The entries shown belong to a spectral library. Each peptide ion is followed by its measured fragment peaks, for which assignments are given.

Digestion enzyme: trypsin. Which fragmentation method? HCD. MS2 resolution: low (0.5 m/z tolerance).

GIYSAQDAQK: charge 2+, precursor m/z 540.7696
110.12 34
129.19 29 y1-18
136.10 100 imm Y
143.20 99 a2
159.24 38
171.12 21 b2
172.10 13
175.12 18
187.19 22
200.21 29
201.15 12
209.26 44
210.09 15
223.16 16
237.24 34
258.20 13 y2-17
275.20 13 y2
298.32 13
346.23 18 y3
348.30 16
402.38 13
447.29 20
461.31 16 y4
489.44 18
523.42 16
531.65 28 parent-18^2
589.40 15 y5
660.41 29 y6
713.43 18
714.71 24
747.54 85 y7
748.49 13 y7 isotope
753.47 17
842.73 15
843.77 42
844.57 16
893.53 27 y8-17
910.54 46 y8
911.65 13 y8 isotope
942.63 17
Confidence in the match: 0.99